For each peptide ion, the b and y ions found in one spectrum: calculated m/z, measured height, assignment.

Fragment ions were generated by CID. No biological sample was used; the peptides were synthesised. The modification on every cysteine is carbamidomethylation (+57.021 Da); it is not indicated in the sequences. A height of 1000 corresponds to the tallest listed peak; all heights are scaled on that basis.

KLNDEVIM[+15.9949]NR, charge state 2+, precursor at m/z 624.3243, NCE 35
<p m="1119.55" h="530"/> <y9>
<p m="1073.53" h="30"/> <b9>
<p m="1006.46" h="690"/> <y8>
<p m="959.49" h="40"/> <b8>
<p m="892.42" h="270"/> <y7>
<p m="812.45" h="190"/> <b7>
<p m="777.39" h="1000"/> <y6>
<p m="699.37" h="160"/> <b6>
<p m="648.35" h="340"/> <y5>
<p m="600.30" h="110"/> <b5>
<p m="560.28" h="90"/> <y9²⁺>
<p m="549.28" h="380"/> <y4>
<p m="471.26" h="750"/> <b4>
<p m="436.20" h="320"/> <y3>
<p m="356.23" h="50"/> <b3>
<p m="289.16" h="70"/> <y2>
<p m="242.19" h="60"/> <b2>

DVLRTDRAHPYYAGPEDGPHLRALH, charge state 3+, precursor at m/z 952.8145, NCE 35
<p m="1369.70" h="10"/> <y13>
<p m="1298.66" h="20"/> <y12>
<p m="1259.12" h="10"/> <b22²⁺>
<p m="1241.64" h="20"/> <y11>
<p m="1187.08" h="20"/> <y21²⁺>
<p m="1079.04" h="130"/> <y19²⁺>
<p m="1064.56" h="10"/> <b9>
<p m="1015.54" h="30"/> <y9>
<p m="1007.47" h="20"/> <b18²⁺>
<p m="1000.99" h="10"/> <y18²⁺>
<p m="978.96" h="1000"/> <b17²⁺>
<p m="927.50" h="20"/> <b8>
<p m="921.45" h="150"/> <b16²⁺>
<p m="900.52" h="610"/> <y8>
<p m="896.94" h="40"/> <y16²⁺>
<p m="856.46" h="20"/> <b7>
<p m="843.49" h="30"/> <y7>
<p m="808.40" h="20"/> <b14²⁺>
<p m="779.89" h="20"/> <b13²⁺>
<p m="746.44" h="10"/> <y6>
<p m="744.37" h="20"/> <b12²⁺>
<p m="700.36" h="120"/> <b6>
<p m="662.84" h="10"/> <b11²⁺>
<p m="585.34" h="20"/> <b5>
<p m="532.78" h="20"/> <b9²⁺>

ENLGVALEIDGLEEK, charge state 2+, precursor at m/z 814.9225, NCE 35
<p m="1499.80" h="20"/> <y14>
<p m="1482.73" h="80"/> <b14>
<p m="1385.75" h="160"/> <y13>
<p m="1353.69" h="80"/> <b13>
<p m="1272.67" h="160"/> <y12>
<p m="1224.65" h="60"/> <b12>
<p m="1215.65" h="120"/> <y11>
<p m="1116.58" h="1000"/> <y10>
<p m="1111.56" h="170"/> <b11>
<p m="1054.54" h="70"/> <b10>
<p m="1045.54" h="520"/> <y9>
<p m="939.51" h="230"/> <b9>
<p m="932.46" h="620"/> <y8>
<p m="826.43" h="70"/> <b8>
<p m="803.41" h="540"/> <y7>
<p m="750.40" h="180"/> <y14²⁺>
<p m="697.39" h="160"/> <b7>
<p m="693.38" h="230"/> <y13²⁺>
<p m="690.33" h="670"/> <y6>
<p m="636.84" h="50"/> <y12²⁺>
<p m="608.33" h="50"/> <y11²⁺>
<p m="584.30" h="120"/> <b6>
<p m="575.30" h="130"/> <y5>
<p m="558.79" h="20"/> <y10²⁺>
<p m="523.27" h="50"/> <y9²⁺>
<p m="518.28" h="110"/> <y4>
<p m="513.27" h="170"/> <b5>
<p m="466.73" h="40"/> <y8²⁺>
<p m="414.20" h="50"/> <b4>
<p m="405.20" h="70"/> <y3>
<p m="402.21" h="40"/> <y7²⁺>
<p m="357.18" h="60"/> <b3>
<p m="276.16" h="60"/> <y2>
<p m="244.09" h="60"/> <b2>

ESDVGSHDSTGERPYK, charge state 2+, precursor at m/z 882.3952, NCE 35
<p m="1617.68" h="11"/> <b15>
<p m="1432.68" h="22"/> <y13>
<p m="1357.56" h="111"/> <b13>
<p m="1333.61" h="133"/> <y12>
<p m="1276.59" h="33"/> <y11>
<p m="1201.46" h="100"/> <b12>
<p m="1189.56" h="178"/> <y10>
<p m="1072.42" h="22"/> <b11>
<p m="1052.50" h="211"/> <y9>
<p m="1015.40" h="33"/> <b10>
<p m="937.47" h="578"/> <y8>
<p m="914.35" h="22"/> <b9>
<p m="850.44" h="144"/> <y7>
<p m="827.32" h="300"/> <b8>
<p m="817.87" h="444"/> <y15²⁺>
<p m="809.34" h="767"/> <b15²⁺>
<p m="774.36" h="189"/> <y14²⁺>
<p m="749.39" h="167"/> <y6>
<p m="727.81" h="22"/> <b14²⁺>
<p m="716.84" h="1000"/> <y13²⁺>
<p m="712.29" h="78"/> <b7>
<p m="692.37" h="44"/> <y5>
<p m="667.31" h="289"/> <y12²⁺>
<p m="638.80" h="122"/> <y11²⁺>
<p m="595.28" h="78"/> <y10²⁺>
<p m="575.23" h="11"/> <b6>
<p m="563.33" h="156"/> <y4>
<p m="488.20" h="11"/> <b5>
<p m="407.23" h="89"/> <y3>
<p m="332.11" h="22"/> <b3>

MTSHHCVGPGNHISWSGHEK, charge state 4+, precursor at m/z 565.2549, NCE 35
<p m="943.46" h="60"/> <y8>
<p m="910.37" h="20"/> <b8>
<p m="901.41" h="70"/> <y16²⁺>
<p m="853.34" h="20"/> <b7>
<p m="832.88" h="70"/> <y15²⁺>
<p m="830.38" h="630"/> <y7>
<p m="754.28" h="70"/> <b6>
<p m="752.87" h="160"/> <y14²⁺>
<p m="743.35" h="100"/> <y6>
<p m="714.82" h="40"/> <b13²⁺>
<p m="709.66" h="1000"/> <y19³⁺>
<p m="704.64" h="190"/> <b19³⁺>
<p m="703.33" h="540"/> <y13²⁺>
<p m="675.97" h="680"/> <y18³⁺>
<p m="674.82" h="200"/> <y12²⁺>
<p m="661.62" h="50"/> <b18³⁺>
<p m="658.27" h="430"/> <b12²⁺>
<p m="646.96" h="70"/> <y17³⁺>
<p m="626.30" h="20"/> <y11²⁺>
<p m="601.28" h="100"/> <y16³⁺>
<p m="597.79" h="20"/> <y10²⁺>
<p m="596.93" h="20"/> <b16³⁺>
<p m="594.25" h="60"/> <b5>
<p m="589.75" h="160"/> <b11²⁺>
<p m="557.27" h="60"/> <y5>
<p m="555.59" h="430"/> <y15³⁺>
<p m="540.76" h="60"/> <y9²⁺>
<p m="532.72" h="60"/> <b10²⁺>
<p m="505.89" h="140"/> <b14³⁺>
<p m="504.21" h="20"/> <b9²⁺>
<p m="476.88" h="320"/> <b13³⁺>
<p m="472.24" h="110"/> <y8²⁺>
<p m="470.24" h="40"/> <y4>
<p m="469.23" h="40"/> <y13³⁺>
<p m="457.19" h="30"/> <b4>
<p m="455.69" h="130"/> <b8²⁺>
<p m="450.22" h="50"/> <y12³⁺>
<p m="439.19" h="400"/> <b12³⁺>
<p m="427.18" h="150"/> <b7²⁺>
<p m="417.87" h="30"/> <y11³⁺>
<p m="415.69" h="20"/> <y7²⁺>
<p m="413.21" h="130"/> <y3>
<p m="377.64" h="50"/> <b6²⁺>
<p m="372.18" h="10"/> <y6²⁺>
<p m="276.16" h="20"/> <y2>
<p m="233.10" h="30"/> <b2>

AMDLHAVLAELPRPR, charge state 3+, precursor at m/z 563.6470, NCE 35
<p m="1051.52" h="70"/> <b10>
<p m="951.57" h="20"/> <y8>
<p m="851.44" h="30"/> <b8>
<p m="838.49" h="20"/> <y7>
<p m="809.45" h="40"/> <y14²⁺>
<p m="767.45" h="20"/> <y6>
<p m="743.93" h="1000"/> <y13²⁺>
<p m="738.36" h="160"/> <b7>
<p m="686.41" h="210"/> <y12²⁺>
<p m="639.29" h="80"/> <b6>
<p m="638.41" h="40"/> <y5>
<p m="629.87" h="970"/> <y11²⁺>
<p m="526.27" h="130"/> <b10²⁺>
<p m="525.33" h="350"/> <y4>
<p m="476.29" h="160"/> <y8²⁺>
<p m="431.20" h="30"/> <b4>
<p m="419.75" h="50"/> <y7²⁺>
<p m="384.23" h="20"/> <y6²⁺>
<p m="320.15" h="320"/> <b6²⁺>
<p m="318.11" h="150"/> <b3>
<p m="284.63" h="10"/> <b5²⁺>
<p m="272.17" h="30"/> <y2>
<p m="263.17" h="20"/> <y4²⁺>
<p m="214.64" h="10"/> <y3²⁺>
<p m="203.08" h="30"/> <b2>
<p m="175.12" h="40"/> <y1>

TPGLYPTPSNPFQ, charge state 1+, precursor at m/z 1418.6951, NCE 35
<p m="1317.65" h="60"/> <y12>
<p m="1272.63" h="230"/> <b12>
<p m="1220.59" h="500"/> <y11>
<p m="1163.57" h="50"/> <y10>
<p m="1125.56" h="20"/> <b11>
<p m="1050.49" h="560"/> <y9>
<p m="1028.50" h="250"/> <b10>
<p m="914.46" h="40"/> <b9>
<p m="887.43" h="1000"/> <y8>
<p m="790.37" h="20"/> <y7>
<p m="730.38" h="70"/> <b7>
<p m="689.33" h="360"/> <y6>
<p m="629.33" h="20"/> <b6>
<p m="532.28" h="20"/> <b5>
<p m="505.24" h="10"/> <y4>

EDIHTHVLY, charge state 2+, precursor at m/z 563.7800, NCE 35
<p m="945.48" h="110"/> <b8>
<p m="882.48" h="20"/> <y7>
<p m="832.39" h="370"/> <b7>
<p m="769.40" h="60"/> <y6>
<p m="733.33" h="110"/> <b6>
<p m="632.34" h="70"/> <y5>
<p m="596.27" h="20"/> <b5>
<p m="531.29" h="30"/> <y4>
<p m="499.26" h="20"/> <y8²⁺>
<p m="495.22" h="40"/> <b4>
<p m="473.24" h="1000"/> <b8²⁺>
<p m="441.75" h="170"/> <y7²⁺>
<p m="416.70" h="440"/> <b7²⁺>
<p m="394.23" h="70"/> <y3>
<p m="385.20" h="10"/> <y6²⁺>
<p m="367.17" h="30"/> <b6²⁺>
<p m="358.16" h="50"/> <b3>
<p m="295.17" h="250"/> <y2>
<p m="245.08" h="20"/> <b2>
<p m="182.08" h="70"/> <y1>

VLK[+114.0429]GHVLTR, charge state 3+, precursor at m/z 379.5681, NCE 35
<p m="682.40" h="10"/> <y6>
<p m="649.38" h="20"/> <b5>
<p m="625.38" h="10"/> <y5>
<p m="519.31" h="410"/> <y8²⁺>
<p m="512.32" h="130"/> <b4>
<p m="488.32" h="50"/> <y4>
<p m="462.77" h="1000"/> <y7²⁺>
<p m="455.30" h="30"/> <b3>
<p m="389.25" h="60"/> <y3>
<p m="341.70" h="210"/> <y6²⁺>
<p m="325.19" h="30"/> <b5²⁺>
<p m="276.17" h="20"/> <y2>
<p m="244.66" h="10"/> <y4²⁺>
<p m="213.16" h="80"/> <b2>

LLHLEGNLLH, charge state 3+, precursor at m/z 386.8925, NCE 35
<p m="890.51" h="85"/> <b8>
<p m="795.44" h="43"/> <y7>
<p m="777.43" h="96"/> <b7>
<p m="682.35" h="43"/> <y6>
<p m="663.38" h="74"/> <b6>
<p m="606.36" h="106"/> <b5>
<p m="553.31" h="330"/> <y5>
<p m="523.29" h="1000"/> <y9²⁺>
<p m="502.30" h="11"/> <b9²⁺>
<p m="496.29" h="106"/> <y4>
<p m="477.32" h="43"/> <b4>
<p m="466.75" h="309"/> <y8²⁺>
<p m="445.76" h="85"/> <b8²⁺>
<p m="398.22" h="43"/> <y7²⁺>
<p m="382.24" h="85"/> <y3>
<p m="364.23" h="245"/> <b3>
<p m="332.19" h="74"/> <b6²⁺>
<p m="303.68" h="330"/> <b5²⁺>
<p m="277.16" h="43"/> <y5²⁺>
<p m="269.16" h="415"/> <y2>
<p m="248.65" h="64"/> <y4²⁺>
<p m="239.16" h="32"/> <b4²⁺>
<p m="227.18" h="53"/> <b2>
<p m="191.63" h="43"/> <y3²⁺>
<p m="182.62" h="11"/> <b3²⁺>
<p m="156.08" h="426"/> <y1>